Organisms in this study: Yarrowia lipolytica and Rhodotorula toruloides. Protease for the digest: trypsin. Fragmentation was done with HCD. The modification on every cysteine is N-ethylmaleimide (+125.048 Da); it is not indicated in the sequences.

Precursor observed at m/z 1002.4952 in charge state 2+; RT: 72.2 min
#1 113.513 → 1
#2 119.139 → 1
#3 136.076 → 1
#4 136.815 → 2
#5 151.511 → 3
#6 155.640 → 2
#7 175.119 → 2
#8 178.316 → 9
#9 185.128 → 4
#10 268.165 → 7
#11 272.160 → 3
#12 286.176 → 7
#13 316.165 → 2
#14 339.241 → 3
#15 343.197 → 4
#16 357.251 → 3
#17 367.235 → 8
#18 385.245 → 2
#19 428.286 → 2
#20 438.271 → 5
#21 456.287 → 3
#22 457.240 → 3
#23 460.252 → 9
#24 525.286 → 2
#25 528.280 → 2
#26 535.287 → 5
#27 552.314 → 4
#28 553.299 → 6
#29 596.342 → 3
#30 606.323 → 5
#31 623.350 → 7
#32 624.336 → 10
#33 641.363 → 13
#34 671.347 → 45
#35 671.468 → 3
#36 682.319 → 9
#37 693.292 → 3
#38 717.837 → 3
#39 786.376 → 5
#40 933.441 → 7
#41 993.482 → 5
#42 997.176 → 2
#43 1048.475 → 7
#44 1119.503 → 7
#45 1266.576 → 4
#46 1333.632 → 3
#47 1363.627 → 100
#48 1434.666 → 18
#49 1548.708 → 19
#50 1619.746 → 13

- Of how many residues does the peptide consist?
  The peptide has 19 residues.

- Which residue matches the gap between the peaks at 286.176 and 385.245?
  The difference is 99.069, which corresponds to valine (V), residue mass 99.068.

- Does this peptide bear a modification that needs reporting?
  No, none to report.

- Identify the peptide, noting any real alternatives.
  LATVANAPFADFDPNPSTR (99%)

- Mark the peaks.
  175.119: y1, 185.128: b2, 268.165: b3-H2O, 272.160: int ATV, 286.176: b3, 316.165: int APF, 343.197: int ATVA, 357.251: a4, 367.235: b4-H2O, 385.245: b4, 438.271: b5-H2O, 460.252: y4, 552.314: b6-H2O, 553.299: b6-NH3, 623.350: b7-H2O, 624.336: b7-NH3, 641.363: b7, 671.347: y6, 682.319: y12++, 693.292: int PFADFD, 717.837: y13++, 786.376: y7, 933.441: y8, 993.482: prec-H2O++, 1048.475: y9, 1119.503: y10, 1266.576: y11, 1333.632: b13, 1363.627: y12, 1434.666: y13, 1548.708: y14, 1619.746: y15